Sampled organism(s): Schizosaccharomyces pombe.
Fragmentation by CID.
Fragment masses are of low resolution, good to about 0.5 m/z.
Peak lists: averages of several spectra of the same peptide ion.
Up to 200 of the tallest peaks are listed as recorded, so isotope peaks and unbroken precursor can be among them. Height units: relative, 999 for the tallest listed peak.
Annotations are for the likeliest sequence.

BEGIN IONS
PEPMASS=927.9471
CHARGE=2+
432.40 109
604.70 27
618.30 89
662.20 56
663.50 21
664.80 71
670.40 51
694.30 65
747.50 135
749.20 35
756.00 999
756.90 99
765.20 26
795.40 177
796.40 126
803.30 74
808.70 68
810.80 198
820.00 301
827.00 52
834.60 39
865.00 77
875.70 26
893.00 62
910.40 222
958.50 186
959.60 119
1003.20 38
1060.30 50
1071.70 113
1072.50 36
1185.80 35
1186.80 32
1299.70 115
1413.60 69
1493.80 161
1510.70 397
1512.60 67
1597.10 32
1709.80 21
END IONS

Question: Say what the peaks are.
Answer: 432.40: y4+, 694.30: y6+ +FD, 795.40: y7+ +T, 958.50: y8+ +Y, 1071.70: y9+ +L, 1185.80: y10+ +N, 1299.70: y11+ +N, 1413.60: y12+ +N, 1510.70: y13+ +P, 756.00: y13++, 820.00: y14++ +Q, 670.40: b6+, 1060.30: b9+ +NLY, 1493.80: y13-NH3+, 810.80: y14-H2O++, 959.60: y8+ isotope, 1072.50: y9+ isotope, 1186.80: y10+ isotope

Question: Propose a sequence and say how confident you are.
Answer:
1. SEQPNNNLYTFDATLK | 0.99

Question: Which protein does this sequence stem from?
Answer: Phospholipid-transporting ATPase C887.12 (SPBC887.12, O94296), residues 329 to 344.